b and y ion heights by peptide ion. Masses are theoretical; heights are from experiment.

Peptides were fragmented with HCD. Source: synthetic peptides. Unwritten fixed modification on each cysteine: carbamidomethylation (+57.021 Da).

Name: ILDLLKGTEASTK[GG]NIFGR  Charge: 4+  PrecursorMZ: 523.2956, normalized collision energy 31
175.119 = 15% "y1"
227.175 = 44% "b2"
232.140 = 35% "y2"
342.202 = 35% "b3"
379.209 = 100% "y3"
424.741 = 18% "y6++"
455.286 = 12% "b4"
475.264 = 27% "y7++"
492.293 = 37% "y4"
518.780 = 13% "y8++"
554.299 = 11% "y9++"
583.660 = 10% "y15+++"
606.336 = 92% "y5"
622.002 = 76% "y16+++"
659.697 = 40% "y17+++"
669.344 = 12% "y11++"
697.855 = 13% "y12++"
761.902 = 36% "y13++"
818.444 = 21% "y14++"
848.474 = 23% "y6"
874.986 = 8% "y15++"
932.500 = 11% "y16++"
949.521 = 11% "y7"
1036.553 = 12% "y8"

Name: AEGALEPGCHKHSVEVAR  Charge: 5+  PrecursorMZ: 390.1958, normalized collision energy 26
175.119 = 7% "y1"
201.087 = 9% "b2"
246.156 = 7% "y2"
258.108 = 30% "b3"
329.146 = 26% "b4"
345.224 = 9% "y3"
399.217 = 11% "y7++"
427.216 = 5% "y11+++"
442.230 = 16% "b5"
459.567 = 100% "y12+++"
463.264 = 3% "y8++"
474.267 = 20% "y4"
531.794 = 5% "y9++"
573.336 = 11% "y5"
611.809 = 6% "y10++"
640.320 = 18% "y11++"
660.367 = 21% "y6"
797.426 = 9% "y7"
925.521 = 3% "y8"

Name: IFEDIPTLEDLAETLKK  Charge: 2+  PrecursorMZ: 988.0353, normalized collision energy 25
147.113 = 1% "y1"
261.160 = 12% "b2"
275.208 = 2% "y2"
390.202 = 5% "b3"
489.340 = 3% "y4"
505.229 = 57% "b4"
618.313 = 28% "b5"
618.382 = 2% "y5"
679.382 = 16% "y12++"
689.419 = 2% "y6"
715.366 = 1% "b6"
735.924 = 7% "y13++"
793.438 = 3% "y14++"
802.503 = 4% "y7"
816.414 = 1% "b7"
857.959 = 8% "y15++"
917.530 = 4% "y8"
929.498 = 2% "b8"
931.493 = 4% "y16++"
1046.573 = 7% "y9"
1159.657 = 3% "y10"
1260.705 = 4% "y11"
1357.757 = 100% "y12"
1470.841 = 3% "y13"
1585.868 = 3% "y14"
1714.911 = 3% "y15"

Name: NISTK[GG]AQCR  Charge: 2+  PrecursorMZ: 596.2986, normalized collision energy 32
175.119 = 4% "y1"
228.134 = 18% "b2"
315.166 = 3% "b3"
335.150 = 6% "y2"
388.695 = 4% "y5++"
439.219 = 4% "y6++"
463.208 = 7% "y3"
482.735 = 12% "y7++"
534.245 = 24% "y4"
539.277 = 9% "y8++"
776.383 = 14% "y5"
877.431 = 22% "y6"
964.463 = 100% "y7"

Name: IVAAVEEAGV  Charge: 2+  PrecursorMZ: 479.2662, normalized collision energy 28
118.086 = 65% "y1"
175.108 = 100% "y2"
213.160 = 31% "b2"
246.145 = 21% "y3"
284.197 = 16% "b3"
355.234 = 29% "b4"
375.187 = 5% "y4"
454.302 = 16% "b5"
504.230 = 5% "y5"
583.345 = 14% "b6"
603.298 = 1% "y6"
712.388 = 20% "b7"
783.425 = 4% "b8"
840.446 = 5% "b9"

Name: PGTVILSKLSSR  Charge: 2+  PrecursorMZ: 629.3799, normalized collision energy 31
155.081 = 17% "b2"
175.119 = 16% "y1"
256.129 = 40% "b3"
262.151 = 4% "y2"
349.183 = 14% "y3"
355.198 = 58% "b4"
395.743 = 3% "y7++"
452.285 = 10% "y8++"
462.267 = 20% "y4"
468.282 = 31% "b5"
501.819 = 10% "y9++"
552.343 = 21% "y10++"
580.854 = 23% "y11++"
581.366 = 26% "b6"
590.362 = 20% "y5"
668.398 = 3% "b7"
677.394 = 86% "y6"
790.478 = 100% "y7"
796.493 = 4% "b8"
903.562 = 82% "y8"
909.577 = 3% "b9"
1002.631 = 18% "y9"
1103.678 = 7% "y10"
1160.700 = 12% "y11"

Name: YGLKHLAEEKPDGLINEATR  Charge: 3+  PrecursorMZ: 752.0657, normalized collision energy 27
175.119 = 6% "y1"
221.092 = 6% "b2"
334.176 = 5% "b3"
347.204 = 5% "y3"
462.271 = 10% "b4"
521.272 = 10% "b9++"
543.283 = 64% "y10++"
585.319 = 82% "b10++"
590.289 = 17% "y5"
599.330 = 5% "b5"
607.330 = 20% "y11++"
633.846 = 11% "b11++"
671.852 = 22% "y12++"
691.359 = 26% "b12++"
703.373 = 16% "y6"
712.414 = 17% "b6"
736.373 = 9% "y13++"
771.892 = 22% "y14++"
776.412 = 11% "b14++"
783.451 = 9% "b7"
816.457 = 4% "y7"
828.434 = 36% "y15++"
832.954 = 8% "b15++"
873.479 = 27% "y8"
889.975 = 5% "b16++"
896.963 = 70% "y16++"
912.494 = 22% "b8"
954.497 = 6% "b17++"
961.010 = 7% "y17++"
988.506 = 11% "y9"
1041.536 = 35% "b9"
1085.559 = 100% "y10"
1169.631 = 25% "b10"
1213.654 = 4% "y11"